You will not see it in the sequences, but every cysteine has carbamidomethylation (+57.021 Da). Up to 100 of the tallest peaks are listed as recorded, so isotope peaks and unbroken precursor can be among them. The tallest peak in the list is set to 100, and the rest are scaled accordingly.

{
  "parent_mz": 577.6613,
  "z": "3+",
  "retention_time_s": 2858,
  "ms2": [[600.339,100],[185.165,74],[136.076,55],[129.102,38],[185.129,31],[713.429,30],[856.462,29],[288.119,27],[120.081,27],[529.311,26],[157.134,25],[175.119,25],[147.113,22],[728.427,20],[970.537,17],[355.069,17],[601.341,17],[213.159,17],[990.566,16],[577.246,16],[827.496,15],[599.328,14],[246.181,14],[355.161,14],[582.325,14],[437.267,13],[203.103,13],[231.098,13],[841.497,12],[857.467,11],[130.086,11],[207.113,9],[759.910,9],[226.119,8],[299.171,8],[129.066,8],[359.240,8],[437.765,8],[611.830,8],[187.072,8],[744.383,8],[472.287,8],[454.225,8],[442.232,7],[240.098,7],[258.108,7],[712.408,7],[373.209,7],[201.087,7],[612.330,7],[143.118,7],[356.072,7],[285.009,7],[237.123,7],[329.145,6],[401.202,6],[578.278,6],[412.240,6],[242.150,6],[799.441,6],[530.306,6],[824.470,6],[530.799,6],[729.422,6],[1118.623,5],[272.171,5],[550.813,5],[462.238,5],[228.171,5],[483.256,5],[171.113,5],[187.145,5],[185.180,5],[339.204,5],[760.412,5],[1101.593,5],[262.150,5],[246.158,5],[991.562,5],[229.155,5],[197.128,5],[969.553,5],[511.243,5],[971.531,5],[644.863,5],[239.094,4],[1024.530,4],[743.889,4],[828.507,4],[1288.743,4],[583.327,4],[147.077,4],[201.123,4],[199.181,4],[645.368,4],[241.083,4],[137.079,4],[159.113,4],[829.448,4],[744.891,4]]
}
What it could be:
1. VITEGLQYVKPGAEVK - 0.99
PTMs: none | Theoretical neutral mass: 1729.9614 Da | Precursor error: +0.4 ppm | Cleavages seen: 9 of 15 | Neutral mass: 1729.962 Da
Peak assignments:
y1	147.113
y2	246.181
y6	600.339
y7	728.427
y8	827.496
y9	990.566
y10	1118.623
y12	1288.743
y12 2+	644.863
y14 2+	759.910
b2	213.159
y1-H2O	129.102
y1-NH3	130.086
y2-H2O	228.171
y2-NH3	229.155
y6-H2O	582.325
y10-NH3	1101.593
y10-H2O 2+	550.813
a2	185.165
PGA internal	226.119
GAE-H2O internal	240.098
GAE internal	258.108
TEG internal	288.119
GLQ internal	299.171
PGAE internal	355.161
ITEG internal	401.202
PGAEV internal	454.225
immonium Y	136.076
immonium Y M+1	137.079
y6-H2O M+1	583.327
y6 M+1	601.341
y12 2+ M+1	645.368
y14 2+ M+1	760.412
y8 M+1	828.507
y9 M+1	991.562

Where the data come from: Enzyme: trypsin. Spectra from Q Exactive, fragmentation method HCD.